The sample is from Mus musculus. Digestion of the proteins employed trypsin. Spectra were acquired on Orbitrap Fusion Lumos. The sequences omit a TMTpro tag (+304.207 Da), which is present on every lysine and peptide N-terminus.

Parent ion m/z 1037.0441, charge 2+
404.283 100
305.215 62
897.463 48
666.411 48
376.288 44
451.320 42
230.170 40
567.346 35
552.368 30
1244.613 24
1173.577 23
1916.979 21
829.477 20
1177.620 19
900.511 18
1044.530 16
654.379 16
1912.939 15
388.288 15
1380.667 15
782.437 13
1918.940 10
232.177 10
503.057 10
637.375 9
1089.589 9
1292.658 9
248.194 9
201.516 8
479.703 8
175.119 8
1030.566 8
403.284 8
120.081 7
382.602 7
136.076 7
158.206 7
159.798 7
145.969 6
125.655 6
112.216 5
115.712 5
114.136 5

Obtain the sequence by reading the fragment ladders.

Precursor: m/z 1037.0441; charge: 2+; neutral mass: 2072.074 Da.

From a start of water plus a proton (19.018), the y ions read from the C-terminal end:
y1 451.320: +432.302 = K(+304.21)
y2 552.368: +101.048 = T
y3 666.411: +114.043 = N
y4 829.477: +163.066 = Y
y5 900.511: +71.034 = A
From the last y ion up to MH+: 1172.57 = a gap of unknown composition

b ions read from the N-terminal end; the starting point is a proton (1.007):
b1 404.283: +403.276 = V with the terminal +304.21
b2 567.346: +163.063 = Y
b3 654.379: +87.033 = S
b4 782.437: +128.058 = Q
b5 897.463: +115.026 = D
b6 1044.530: +147.067 = F
b7 1173.577: +129.047 = E
b8 1244.613: +71.036 = A

The peptide comes out as VYSQDFEAYNTK, calculated mass 2072.071 Da.

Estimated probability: 99%
Explained peaks: y1+ at 451.320 | y2+ at 552.368 | y3+ at 666.411 | y4+ at 829.477 | y5+ at 900.511 | b1+ at 404.283 | b2+ at 567.346 | b3+ at 654.379 | b4+ at 782.437 | b5+ at 897.463 | b6+ at 1044.530 | b7+ at 1173.577 | b8+ at 1244.613 | a1+ at 376.288 | imm F at 120.081 | imm Y at 136.076 | whole tag at 305.215